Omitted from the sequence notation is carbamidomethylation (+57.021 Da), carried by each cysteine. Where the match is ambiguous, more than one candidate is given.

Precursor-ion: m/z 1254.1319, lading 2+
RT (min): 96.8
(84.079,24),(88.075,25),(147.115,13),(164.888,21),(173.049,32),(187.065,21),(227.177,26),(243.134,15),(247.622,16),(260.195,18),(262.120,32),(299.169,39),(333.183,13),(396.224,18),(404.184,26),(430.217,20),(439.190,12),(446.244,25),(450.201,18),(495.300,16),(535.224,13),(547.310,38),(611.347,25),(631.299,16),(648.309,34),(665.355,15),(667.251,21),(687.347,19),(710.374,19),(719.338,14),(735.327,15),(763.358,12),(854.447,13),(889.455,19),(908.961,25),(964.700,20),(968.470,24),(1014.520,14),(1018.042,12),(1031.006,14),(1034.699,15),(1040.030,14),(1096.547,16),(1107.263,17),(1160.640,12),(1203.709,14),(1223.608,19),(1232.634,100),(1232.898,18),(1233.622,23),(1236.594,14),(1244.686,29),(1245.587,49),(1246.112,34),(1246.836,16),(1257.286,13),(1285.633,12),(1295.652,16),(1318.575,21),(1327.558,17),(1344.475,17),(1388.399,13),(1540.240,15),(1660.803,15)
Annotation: 147.12 -> y1 +K, 260.20 -> y2 +L, 547.31 -> y5 +GTE, 710.37 -> y6 +Y, 968.47 -> y8 +EE, 1223.61 -> y11 +AAI, 299.17 -> b3 +NLA, 430.22 -> b4 +M, 648.31 -> b6 +FA, 889.46 -> b9 +AAV, 1031.01 -> y19-NH3++, 1096.55 -> y20-NH3++, 631.30 -> b6-NH3, 84.08 -> Imm-K-NH3
What it could be:
- NLAMFAAAVHSK[Carbamyl]AAIEEYGTELK, possible

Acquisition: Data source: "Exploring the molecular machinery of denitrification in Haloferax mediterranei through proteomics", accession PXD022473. Species: Haloferax mediterranei ATCC 33500. Sample details: strain: R-4 (ATCC 33500); material: membrane fraction (detergent micelles); genotype: wild type; treatment: anaerobic with 50 mM nitrate (denitrifying); time: 6 days anaerobic incubation; medium: 20% salt water with 0.5% yeast extract; extract: Triton X-100 solubilised membrane proteins; method: reversed-phase peptide LC, positive ESI QTOF, Auto MS/MS. Protein cleavage by trypsin. The data were collected using CID fragmentation.